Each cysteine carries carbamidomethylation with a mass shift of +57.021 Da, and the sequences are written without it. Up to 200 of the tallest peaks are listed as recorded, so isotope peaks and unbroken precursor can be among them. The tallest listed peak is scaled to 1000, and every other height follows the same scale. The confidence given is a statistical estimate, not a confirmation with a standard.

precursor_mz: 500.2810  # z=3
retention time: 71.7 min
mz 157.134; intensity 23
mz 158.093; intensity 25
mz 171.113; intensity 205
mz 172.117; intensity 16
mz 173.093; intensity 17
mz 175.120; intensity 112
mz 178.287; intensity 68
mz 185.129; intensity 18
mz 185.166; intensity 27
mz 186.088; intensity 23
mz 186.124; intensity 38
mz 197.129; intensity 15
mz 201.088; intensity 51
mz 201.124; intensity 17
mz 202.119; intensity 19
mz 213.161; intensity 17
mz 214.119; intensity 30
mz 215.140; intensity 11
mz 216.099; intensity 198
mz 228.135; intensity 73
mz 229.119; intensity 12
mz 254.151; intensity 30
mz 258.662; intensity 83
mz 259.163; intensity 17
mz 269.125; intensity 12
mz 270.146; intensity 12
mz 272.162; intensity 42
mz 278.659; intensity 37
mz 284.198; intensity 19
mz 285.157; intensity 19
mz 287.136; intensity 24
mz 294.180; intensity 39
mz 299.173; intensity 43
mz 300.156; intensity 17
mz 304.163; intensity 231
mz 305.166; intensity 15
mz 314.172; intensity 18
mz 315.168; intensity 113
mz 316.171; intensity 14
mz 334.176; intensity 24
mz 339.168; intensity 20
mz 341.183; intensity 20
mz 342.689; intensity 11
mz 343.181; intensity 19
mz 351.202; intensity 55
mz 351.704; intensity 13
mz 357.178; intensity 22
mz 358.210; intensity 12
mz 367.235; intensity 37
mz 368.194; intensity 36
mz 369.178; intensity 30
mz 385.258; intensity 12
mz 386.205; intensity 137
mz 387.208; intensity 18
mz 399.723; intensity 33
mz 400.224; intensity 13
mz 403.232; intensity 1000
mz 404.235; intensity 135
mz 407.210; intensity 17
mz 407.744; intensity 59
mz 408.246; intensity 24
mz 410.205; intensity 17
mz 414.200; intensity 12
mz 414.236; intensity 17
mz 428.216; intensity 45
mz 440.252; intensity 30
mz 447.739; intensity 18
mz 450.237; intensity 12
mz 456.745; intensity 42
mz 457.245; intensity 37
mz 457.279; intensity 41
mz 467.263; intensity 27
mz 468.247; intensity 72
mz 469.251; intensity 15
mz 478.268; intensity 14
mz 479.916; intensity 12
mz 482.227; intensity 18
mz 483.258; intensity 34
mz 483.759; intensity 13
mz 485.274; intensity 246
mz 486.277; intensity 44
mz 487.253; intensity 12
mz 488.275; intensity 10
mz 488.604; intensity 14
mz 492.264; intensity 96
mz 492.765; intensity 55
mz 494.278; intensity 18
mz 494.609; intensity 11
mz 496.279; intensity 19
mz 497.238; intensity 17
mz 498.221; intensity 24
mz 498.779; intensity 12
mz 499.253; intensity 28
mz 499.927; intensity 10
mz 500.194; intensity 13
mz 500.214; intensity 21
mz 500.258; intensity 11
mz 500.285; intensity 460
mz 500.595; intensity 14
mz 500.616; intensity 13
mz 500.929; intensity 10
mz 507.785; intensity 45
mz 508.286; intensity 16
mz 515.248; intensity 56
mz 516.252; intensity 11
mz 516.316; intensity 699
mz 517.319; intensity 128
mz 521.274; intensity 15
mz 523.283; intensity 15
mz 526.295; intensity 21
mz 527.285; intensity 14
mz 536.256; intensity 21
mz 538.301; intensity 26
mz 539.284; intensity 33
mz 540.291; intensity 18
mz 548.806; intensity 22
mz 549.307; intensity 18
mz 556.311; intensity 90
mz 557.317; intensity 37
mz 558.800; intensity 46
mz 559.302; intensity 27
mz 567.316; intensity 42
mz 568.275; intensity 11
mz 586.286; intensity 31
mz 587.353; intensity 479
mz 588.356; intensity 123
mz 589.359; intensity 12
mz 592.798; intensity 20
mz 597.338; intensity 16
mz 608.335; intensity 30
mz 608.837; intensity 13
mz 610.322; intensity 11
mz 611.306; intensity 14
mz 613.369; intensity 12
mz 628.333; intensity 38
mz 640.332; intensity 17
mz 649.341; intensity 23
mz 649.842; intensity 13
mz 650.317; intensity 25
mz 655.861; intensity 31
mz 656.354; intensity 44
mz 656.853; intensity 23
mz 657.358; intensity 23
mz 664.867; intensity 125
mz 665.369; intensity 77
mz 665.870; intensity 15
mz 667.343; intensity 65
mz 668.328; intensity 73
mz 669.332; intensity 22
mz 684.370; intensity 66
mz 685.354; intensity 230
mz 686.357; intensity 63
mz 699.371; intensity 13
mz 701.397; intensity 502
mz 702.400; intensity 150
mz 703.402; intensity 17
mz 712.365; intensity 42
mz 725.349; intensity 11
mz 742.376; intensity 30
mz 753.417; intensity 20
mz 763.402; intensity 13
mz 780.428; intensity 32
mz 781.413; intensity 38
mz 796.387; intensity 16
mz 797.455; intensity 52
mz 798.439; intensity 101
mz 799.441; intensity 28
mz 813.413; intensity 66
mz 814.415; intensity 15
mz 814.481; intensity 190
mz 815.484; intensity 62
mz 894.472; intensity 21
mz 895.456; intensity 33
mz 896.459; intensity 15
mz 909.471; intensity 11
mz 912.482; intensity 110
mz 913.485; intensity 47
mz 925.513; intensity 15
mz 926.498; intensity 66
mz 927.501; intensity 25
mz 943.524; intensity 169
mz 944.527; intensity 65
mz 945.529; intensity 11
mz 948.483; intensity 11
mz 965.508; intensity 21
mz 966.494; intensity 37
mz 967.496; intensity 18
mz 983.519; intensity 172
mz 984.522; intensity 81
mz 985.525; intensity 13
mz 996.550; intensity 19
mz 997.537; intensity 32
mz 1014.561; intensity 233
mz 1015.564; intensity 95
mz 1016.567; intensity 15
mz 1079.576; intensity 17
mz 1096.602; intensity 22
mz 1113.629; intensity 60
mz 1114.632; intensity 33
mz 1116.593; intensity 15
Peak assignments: 175.120: y1 | 304.163: y2 | 403.232: y3 | 202.119: y3++ | 516.316: y4 | 258.662: y4++ | 587.353: y5 | 294.180: y5++ | 701.397: y6 | 351.202: y6++ | 814.481: y7 | 407.744: y7++ | 943.524: y8 | 1014.561: y9 | 507.785: y9++ | 1113.629: y10 | 664.867: y12++ | 171.113: b2 | 272.162: b3 | 386.205: b4 | 485.274: b5 | 556.311: b6 | 685.354: b7 | 798.439: b8 | 912.482: b9 | 983.519: b10 | 1096.602: b11 | 158.093: y1-NH3 | 287.136: y2-NH3 | 684.370: y6-NH3 | 342.689: y6-NH3++ | 797.455: y7-NH3 | 925.513: y8-H2O | 926.498: y8-NH3 | 996.550: y9-H2O | 997.537: y9-NH3 | 548.806: y10-NH3++ | 655.861: y12-H2O++ | 656.354: y12-NH3++ | 254.151: b3-H2O | 368.194: b4-H2O | 369.178: b4-NH3 | 467.263: b5-H2O | 468.247: b5-NH3 | 538.301: b6-H2O | 539.284: b6-NH3 | 667.343: b7-H2O | 668.328: b7-NH3 | 780.428: b8-H2O | 781.413: b8-NH3 | 894.472: b9-H2O | 895.456: b9-NH3 | 965.508: b10-H2O | 966.494: b10-NH3 | 1079.576: b11-NH3 | 358.210: a4 | 457.279: a5 | 657.358: a7 | 494.278: p-H2O+++ | 157.134: internal AL-CO | 173.093: internal AE-CO | 185.129: internal AL | 185.166: internal LV-CO | 186.088: internal NA | 186.124: internal NV-CO | 201.088: internal AE | 201.124: internal VT | 213.161: internal LV | 214.119: internal NV | 216.099: internal TN | 228.135: internal LN | 229.119: internal VE | 285.157: internal NVA | 299.173: internal LNA | 300.156: internal VAE | 314.172: internal AEL | 315.168: internal VTN | 339.168: internal ELN-H2O | 357.178: internal ELN | 414.200: internal NVAE | 414.236: internal VTNV | 428.216: internal AELN | 172.117: b2 isotope | 259.163: y4++ isotope | 305.166: y2 isotope | 316.171: internal VTN isotope | 351.704: y6++ isotope | 387.208: b4 isotope | 404.235: y3 isotope | 408.246: y7++ isotope | 469.251: b5-NH3 isotope | 486.277: b5 isotope | 494.609: p-H2O+++ isotope | 508.286: y9++ isotope | 517.319: y4 isotope | 540.291: b6-NH3 isotope | 549.307: y10-NH3++ isotope | 557.317: b6 isotope | 588.356: y5 isotope | 589.359: y5 2nd isotope | 656.853: y12-NH3++ isotope | 665.369: y12++ isotope | 665.870: y12++ 2nd isotope | 669.332: b7-NH3 isotope | 686.357: b7 isotope | 702.400: y6 isotope | 703.402: y6 2nd isotope | 799.441: b8 isotope | 815.484: y7 isotope | 896.459: b9-NH3 isotope | 913.485: b9 isotope | 927.501: y8-NH3 isotope | 944.527: y8 isotope | 945.529: y8 2nd isotope | 967.496: b10-NH3 isotope | 984.522: b10 isotope | 985.525: b10 2nd isotope | 1015.564: y9 isotope | 1016.567: y9 2nd isotope | 1114.632: y10 isotope
Proposed sequence: AVTNVAELNALVER
Conf.: 0.99
Alternative assignments: nothing close
Modified residues: none; Formula: C64H111N19O22; Calculated mass: 1497.8151 Da; Error: +4.0 ppm; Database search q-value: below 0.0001; Protein match: Bifunctional aldehyde-alcohol dehydrogenase AdhE (adhE, P0A9Q8); Taxon: Escherichia coli; Residues the ladder does not order: A1-V2
Another precursor seems to contribute: AVITGDVTQIDLPR, charge 3, m/z 499.95; its peaks: 284.198: b3 | 385.258: y3 | 500.285: y4 | 613.369: y5

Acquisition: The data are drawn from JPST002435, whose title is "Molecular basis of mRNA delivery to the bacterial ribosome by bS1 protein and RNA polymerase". The sample material stems from Escherichia coli. Experimental condition: fraction: peptide SEC fraction 10. Protein digestion was performed with trypsin. The mass spectrometer used was Orbitrap Fusion Lumos, with HCD as the fragmentation method.